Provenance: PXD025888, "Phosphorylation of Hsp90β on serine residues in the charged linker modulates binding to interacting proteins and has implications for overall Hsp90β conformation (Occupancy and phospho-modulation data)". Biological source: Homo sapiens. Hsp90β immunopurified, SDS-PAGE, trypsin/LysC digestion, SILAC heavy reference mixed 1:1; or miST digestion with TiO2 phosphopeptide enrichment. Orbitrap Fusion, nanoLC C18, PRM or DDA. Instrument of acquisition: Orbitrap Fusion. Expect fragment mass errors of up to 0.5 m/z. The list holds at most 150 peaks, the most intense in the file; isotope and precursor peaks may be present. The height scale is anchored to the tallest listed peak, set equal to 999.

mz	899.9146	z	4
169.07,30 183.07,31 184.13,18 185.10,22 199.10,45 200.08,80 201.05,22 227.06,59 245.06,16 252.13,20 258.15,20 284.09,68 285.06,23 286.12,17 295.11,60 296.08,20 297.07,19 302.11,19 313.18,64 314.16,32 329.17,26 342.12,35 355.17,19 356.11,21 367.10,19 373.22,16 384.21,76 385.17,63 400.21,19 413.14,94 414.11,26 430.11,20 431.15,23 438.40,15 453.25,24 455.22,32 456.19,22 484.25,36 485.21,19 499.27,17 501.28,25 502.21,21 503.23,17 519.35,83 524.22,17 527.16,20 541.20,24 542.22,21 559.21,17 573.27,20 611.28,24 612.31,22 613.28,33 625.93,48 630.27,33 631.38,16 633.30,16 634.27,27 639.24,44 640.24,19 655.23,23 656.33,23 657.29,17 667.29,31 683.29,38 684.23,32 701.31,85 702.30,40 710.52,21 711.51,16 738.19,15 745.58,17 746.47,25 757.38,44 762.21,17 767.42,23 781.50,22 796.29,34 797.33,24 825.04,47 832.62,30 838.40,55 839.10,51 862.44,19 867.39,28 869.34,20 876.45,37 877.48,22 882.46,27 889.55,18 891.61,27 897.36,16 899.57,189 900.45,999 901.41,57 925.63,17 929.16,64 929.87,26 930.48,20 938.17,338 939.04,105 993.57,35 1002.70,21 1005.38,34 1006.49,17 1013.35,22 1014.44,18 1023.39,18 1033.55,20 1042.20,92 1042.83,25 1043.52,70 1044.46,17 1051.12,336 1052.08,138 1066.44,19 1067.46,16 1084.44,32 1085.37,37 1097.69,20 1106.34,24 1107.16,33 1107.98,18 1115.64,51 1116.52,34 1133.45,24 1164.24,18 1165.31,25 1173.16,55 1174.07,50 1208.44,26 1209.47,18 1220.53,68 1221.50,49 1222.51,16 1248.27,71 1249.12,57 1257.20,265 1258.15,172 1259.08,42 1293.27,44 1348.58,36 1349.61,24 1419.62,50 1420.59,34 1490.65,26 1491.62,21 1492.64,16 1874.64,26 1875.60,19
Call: AQETEAAPSQAPADEPEPESAAAQSQENQDTR[Label:13C(6)15N(4)]PK[Label:13C(6)15N(2)], probability 0.99
Mods: a heavy SILAC label on R32 and a heavy SILAC label on K34
Calculated monoisotopic mass: 3595.6265 Da
Matched intensity: 38%
Bond coverage: 22 of 33
Source protein: Melanoma-associated antigen D2 (MAGED2, Q9UNF1)
Protein's organism: Homo sapiens
Precursor neutral mass: 3595.629 Da
Peak identities:
- 183.07: b2-NH3
- 200.08: b2
- 252.13: y2
- 329.17: b3
- 413.14: b4-NH3
- 414.11: b4-NH3 isotope
- 430.11: b4
- 501.28: y4-H2O
- 519.35: y4
- 541.20: b5-H2O
- 559.21: b5
- 613.28: b6-NH3
- 625.93: y17+++
- 630.27: b6
- 631.38: b6 isotope
- 634.27: y5
- 683.29: b7-H2O
- 701.31: b7
- 702.30: b7 isotope
- 825.04: y15++
- 838.40: y23+++
- 867.39: b9-H2O
- 876.45: y7
- 877.48: y7 isotope
- 929.16: y17-H2O++
- 938.17: y17++
- 993.57: y18-H2O++
- 1002.70: y18++
- 1005.38: y8
- 1006.49: y8 isotope
- 1013.35: b10
- 1014.44: b10 isotope
- 1042.20: y19-H2O++
- 1051.12: y19++
- 1066.44: b11-H2O
- 1084.44: b11
- 1173.16: y21++
- 1220.53: y10
- 1221.50: y10 isotope
- 1248.27: y23-H2O++
- 1257.20: y23++
- 1348.58: y11
- 1419.62: y12
- 1420.59: y12 isotope
- 1490.65: y13
- 1491.62: y13 isotope